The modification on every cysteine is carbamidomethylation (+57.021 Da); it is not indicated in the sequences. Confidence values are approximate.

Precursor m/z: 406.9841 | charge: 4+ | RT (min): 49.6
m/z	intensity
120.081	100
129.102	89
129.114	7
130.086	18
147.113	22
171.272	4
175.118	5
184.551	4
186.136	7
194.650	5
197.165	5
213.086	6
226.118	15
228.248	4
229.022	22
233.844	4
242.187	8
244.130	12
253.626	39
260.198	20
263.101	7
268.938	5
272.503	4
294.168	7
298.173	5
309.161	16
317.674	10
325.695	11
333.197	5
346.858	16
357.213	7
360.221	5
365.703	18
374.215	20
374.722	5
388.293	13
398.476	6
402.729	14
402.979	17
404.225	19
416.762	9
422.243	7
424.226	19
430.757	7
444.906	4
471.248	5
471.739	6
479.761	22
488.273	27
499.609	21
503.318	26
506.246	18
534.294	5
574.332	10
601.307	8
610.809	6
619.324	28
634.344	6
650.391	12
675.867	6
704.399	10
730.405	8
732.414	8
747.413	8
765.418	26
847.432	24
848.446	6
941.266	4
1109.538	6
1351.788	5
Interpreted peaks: {"147.11": "y1 +K", "260.20": "y2 +L", "388.29": "y3 +K", "194.65": "y3++", "503.32": "y4 +D", "650.39": "y5 +F", "325.70": "y5++", "765.42": "y6 +D", "499.61": "y12+++", "634.34": "b5", "317.67": "b5++", "747.41": "b6 +L", "374.22": "b6++", "430.76": "b7++ +I", "488.27": "b8++ +D", "619.32": "b10++ +FD", "129.10": "y1-H2O", "130.09": "y1-NH3", "242.19": "y2-H2O", "186.14": "y3-NH3++", "309.16": "b5-NH3++", "730.41": "b6-NH3", "365.70": "b6-NH3++", "422.24": "b7-NH3++", "479.76": "b8-NH3++", "610.81": "b10-NH3++", "402.73": "p-NH3++++", "213.09": "int(PD)", "244.13": "int(DK)", "263.10": "int(DF)", "294.17": "int(HR)", "357.21": "int(DKL)", "506.25": "int(HRPD)", "120.08": "imm(F)", "129.11": "imm(R)", "402.98": "p-NH3++++ 13C"}
First choice: KHRPDLIDFDKLK
Probability correct: 0.99
Molecular formula: C74H121N21O20 | Theoretical neutral mass: 1623.9097 Da | Share of listed intensity explained: 68% | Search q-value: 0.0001 | Measured neutral mass: 1623.907 Da
Looks chimeric with: KYLELGITQR (3+), giving y1 175.12, y3 404.23, b4 534.29, y5 574.33, b6 704.40

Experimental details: The sample comes from Homo sapiens. Experimental condition: material: frontal cortex; clinical group: Alzheimer's disease. For digestion, Lys-N was used. MS instrument: Orbitrap Eclipse | fragmentation: HCD.